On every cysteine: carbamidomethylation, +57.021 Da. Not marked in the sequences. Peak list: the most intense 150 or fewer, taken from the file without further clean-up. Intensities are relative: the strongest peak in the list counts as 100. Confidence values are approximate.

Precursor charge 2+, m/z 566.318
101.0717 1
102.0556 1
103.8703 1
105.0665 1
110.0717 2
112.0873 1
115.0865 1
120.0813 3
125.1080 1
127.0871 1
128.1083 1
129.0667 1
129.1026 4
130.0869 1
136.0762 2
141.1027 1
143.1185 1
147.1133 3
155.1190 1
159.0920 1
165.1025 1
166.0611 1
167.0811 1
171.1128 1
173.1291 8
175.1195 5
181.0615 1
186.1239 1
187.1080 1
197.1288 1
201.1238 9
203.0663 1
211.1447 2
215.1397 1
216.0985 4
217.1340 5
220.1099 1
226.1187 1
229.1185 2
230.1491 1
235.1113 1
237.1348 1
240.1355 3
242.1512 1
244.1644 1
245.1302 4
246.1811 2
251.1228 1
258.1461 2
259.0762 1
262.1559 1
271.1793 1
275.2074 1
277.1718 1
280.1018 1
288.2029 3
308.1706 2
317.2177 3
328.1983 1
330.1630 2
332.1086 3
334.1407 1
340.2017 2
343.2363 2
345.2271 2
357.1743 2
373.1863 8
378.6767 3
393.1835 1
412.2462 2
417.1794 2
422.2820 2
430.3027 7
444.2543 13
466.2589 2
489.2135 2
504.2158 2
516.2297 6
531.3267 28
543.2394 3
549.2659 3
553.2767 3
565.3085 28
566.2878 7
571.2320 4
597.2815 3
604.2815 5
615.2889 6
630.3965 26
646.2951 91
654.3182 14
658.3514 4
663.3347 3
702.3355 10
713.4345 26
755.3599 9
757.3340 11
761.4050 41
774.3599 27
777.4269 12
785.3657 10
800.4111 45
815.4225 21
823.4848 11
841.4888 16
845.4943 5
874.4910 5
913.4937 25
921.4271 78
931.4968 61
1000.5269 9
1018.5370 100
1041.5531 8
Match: ISGIDSELAVK, 0.99
Formula: C49H86N12O18; Theoretical neutral mass: 1130.6183 Da; Explained intensity: 28%; Backbone bonds with an ion: 8 of 10; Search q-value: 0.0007; Residues the ladder does not order: D5-E7
Marked peaks:
y1 147.1133
y2 246.1811
y3 317.2177
y4 430.3027
y7 761.4050
y8 874.4910
y9++ 466.2589
y10 1018.5370
b2 201.1238
b3 258.1461
b7 702.3355
b8 815.4225
y1-H2O 129.1026
y1-NH3 130.0869
y9-H2O 913.4937
y10-H2O 1000.5269
b3-H2O 240.1355
a2 173.1291
a3 230.1491
DSE internal 332.1086
Imm-E 102.0556

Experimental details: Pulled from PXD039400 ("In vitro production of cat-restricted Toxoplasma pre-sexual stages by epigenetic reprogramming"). The study's record names Homo sapiens and Toxoplasma gondii RH. Sample conditions: strain: RH AP2XII-1 mAID / AP2XI-2 mAID; material: infected human foreskin fibroblast cells; genotype: AP2XII-1 and AP2XI-2 conditional double knockdown (auxin-inducible degron); treatment: indole-3-acetic acid (AP2 depletion); time: 48 h; medium: DMEM with 10% fetal bovine serum. Peptides were generated by digestion with trypsin. Instrument: Q Exactive HF.